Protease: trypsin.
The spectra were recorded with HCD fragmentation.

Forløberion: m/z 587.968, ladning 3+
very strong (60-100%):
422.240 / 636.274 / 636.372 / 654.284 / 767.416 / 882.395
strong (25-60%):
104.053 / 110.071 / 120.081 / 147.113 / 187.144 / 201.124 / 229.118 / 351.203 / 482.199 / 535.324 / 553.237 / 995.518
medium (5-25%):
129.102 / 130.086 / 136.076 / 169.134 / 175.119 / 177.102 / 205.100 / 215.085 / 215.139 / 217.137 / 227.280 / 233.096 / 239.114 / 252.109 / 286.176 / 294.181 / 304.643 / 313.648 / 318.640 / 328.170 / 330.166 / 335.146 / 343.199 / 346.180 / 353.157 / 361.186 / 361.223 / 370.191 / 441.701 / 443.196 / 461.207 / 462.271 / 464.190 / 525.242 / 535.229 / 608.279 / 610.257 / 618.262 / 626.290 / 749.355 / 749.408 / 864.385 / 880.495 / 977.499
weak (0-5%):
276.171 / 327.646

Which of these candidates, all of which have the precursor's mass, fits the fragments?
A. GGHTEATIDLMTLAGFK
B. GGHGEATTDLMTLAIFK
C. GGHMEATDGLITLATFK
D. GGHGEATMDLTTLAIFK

The answer is A.

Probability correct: 99%
Fragment assignments: 147.11 y1, 294.18 y2, 351.20 y3, 422.24 y4, 535.32 y5, 636.37 y6, 767.42 y7, 880.50 y8, 995.52 y9, 252.11 b3, 353.16 b4, 482.20 b5, 553.24 b6, 654.28 b7, 327.65 b7^2, 882.40 b9, 441.70 b9^2, 129.10 y1-H2O, 130.09 y1-NH3, 276.17 y2-H2O, 749.41 y7-H2O, 335.15 b4-H2O, 464.19 b5-H2O, 535.23 b6-H2O, 636.27 b7-H2O, 318.64 b7-H2O^2, 749.36 b8-H2O, 864.39 b9-H2O, 525.24 a6, 626.29 a7, 187.14 int. TI-CO, 201.12 int. ID-CO, 205.10 int. MT-CO, 215.09 int. MT-H2O, 215.14 int. TI, 229.12 int. ID, 233.10 int. MT, 239.11 int. HT, 286.18 int. ATI, 328.17 int. LMT-H2O, 330.17 int. TID, 343.20 int. TLAG, 346.18 int. LMT, 461.21 int. DLMT, 104.05 imm(M), 110.07 imm(H), 120.08 imm(F)